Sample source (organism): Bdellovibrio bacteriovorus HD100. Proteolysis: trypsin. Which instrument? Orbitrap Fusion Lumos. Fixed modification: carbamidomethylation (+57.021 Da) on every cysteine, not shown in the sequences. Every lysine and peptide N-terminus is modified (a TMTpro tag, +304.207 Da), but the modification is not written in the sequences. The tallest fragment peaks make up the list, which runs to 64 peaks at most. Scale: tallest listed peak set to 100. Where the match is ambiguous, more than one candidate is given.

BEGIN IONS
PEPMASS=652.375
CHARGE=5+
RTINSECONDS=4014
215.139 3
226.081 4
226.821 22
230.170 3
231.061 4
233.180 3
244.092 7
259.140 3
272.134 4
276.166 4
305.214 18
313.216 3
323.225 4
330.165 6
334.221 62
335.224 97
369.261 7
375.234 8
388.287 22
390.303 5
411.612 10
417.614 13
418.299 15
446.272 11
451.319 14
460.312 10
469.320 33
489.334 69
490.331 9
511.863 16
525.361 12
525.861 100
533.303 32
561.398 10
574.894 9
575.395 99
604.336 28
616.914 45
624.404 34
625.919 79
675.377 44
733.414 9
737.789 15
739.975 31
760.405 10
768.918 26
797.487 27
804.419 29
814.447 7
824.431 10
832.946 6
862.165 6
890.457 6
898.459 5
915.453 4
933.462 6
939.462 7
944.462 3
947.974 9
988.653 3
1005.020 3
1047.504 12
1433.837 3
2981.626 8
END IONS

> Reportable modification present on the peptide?
No modifications to list.

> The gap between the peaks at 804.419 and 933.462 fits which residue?
Gap 129.043: glutamate (E), residue mass 129.043.

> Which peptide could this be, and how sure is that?
#1 KISLVTLDDQGKNEEAASAVTR (prob. 99%)

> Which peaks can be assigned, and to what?
* 525.861 = b4++
* 575.395 = b5++
* 625.919 = b6++
* 616.914 = b6-H2O++
* 675.377 = y7
* 469.320 = b3++
* 533.303 = y5
* 739.975 = b8++
* 804.419 = y8
* 604.336 = y6
* 797.487 = b9++
* 768.918 = y12++
* 305.214 = cleaved tag
* 737.789 = b12+++
* 1047.504 = y10
* 446.272 = y4
* 824.431 = y13-NH3++
* 460.312 = b3-H2O++
* 760.405 = y12-NH3++
* 490.331 = internal GK
* 733.414 = internal DQGK
* 947.974 = y15++
* 375.234 = y3
* 369.261 = b1++
* 244.092 = internal DQ
* 939.462 = y15-NH3++
* 933.462 = y9
* 330.165 = internal TLD
* 832.946 = y13++
* 890.457 = y14++
* 231.061 = internal DD
* 276.166 = y2
* 915.453 = y9-H2O
* 259.140 = y2-NH3
* 215.139 = internal TL